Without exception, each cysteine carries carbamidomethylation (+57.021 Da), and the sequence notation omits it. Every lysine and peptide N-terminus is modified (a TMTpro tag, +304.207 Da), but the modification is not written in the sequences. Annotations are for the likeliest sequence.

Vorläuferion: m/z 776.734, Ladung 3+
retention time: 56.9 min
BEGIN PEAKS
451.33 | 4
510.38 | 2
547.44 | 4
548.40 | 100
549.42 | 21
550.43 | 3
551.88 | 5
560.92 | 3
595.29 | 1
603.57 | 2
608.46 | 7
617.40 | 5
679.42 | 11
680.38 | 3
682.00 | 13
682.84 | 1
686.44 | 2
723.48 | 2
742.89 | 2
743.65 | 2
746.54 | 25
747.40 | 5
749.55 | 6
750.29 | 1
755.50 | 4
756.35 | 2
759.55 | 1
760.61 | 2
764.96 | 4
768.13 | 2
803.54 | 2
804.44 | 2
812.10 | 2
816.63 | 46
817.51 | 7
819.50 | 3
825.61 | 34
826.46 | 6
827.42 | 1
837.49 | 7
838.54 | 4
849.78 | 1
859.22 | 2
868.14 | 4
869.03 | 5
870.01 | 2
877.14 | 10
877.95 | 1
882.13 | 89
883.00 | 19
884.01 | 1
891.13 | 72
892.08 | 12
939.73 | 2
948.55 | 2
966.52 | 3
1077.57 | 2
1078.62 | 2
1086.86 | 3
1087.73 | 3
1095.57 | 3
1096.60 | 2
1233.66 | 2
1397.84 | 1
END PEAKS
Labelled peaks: 548.40 y2; 882.13 b13-H2O++ or y13-NH3++; 891.13 b13++; 816.63 b12-H2O++; 825.61 b12++; 746.54 b10++; 682.00 b9++; 679.42 y3; 837.49 y5; 608.46 b8-H2O++; 551.88 b7-H2O++; 617.40 b8++; 451.33 y1; 838.54 y5 13C; 966.52 y6; 1095.57 y7; 819.50 y5-H2O; 560.92 b7++; 680.38 y3 13C; 1096.60 y7 13C; 510.38 b6++; 1077.57 y7-H2O; 1233.66 b8; 686.44 b3
Ranking:
* LMHM[+15.9949]ADTIEEGTMPK - 95%
Formula: C87[13C]14H168N20[15N]4O31S3
From protein: Guanine nucleotide-binding protein G(t) subunit alpha-1 (GNAT1, P11488)
Taxon: Homo sapiens

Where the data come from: The sample was taken from Homo sapiens. Sample details: material: retina (macular punch inferior to fovea); mixed in multiplex: post-mortem interval 12 h and 18 h, 7 donors; fraction: high pH fraction 26% acetonitrile. The protease here was trypsin. Setup: Orbitrap Eclipse, CID. Expect fragment mass errors of up to 0.5 m/z.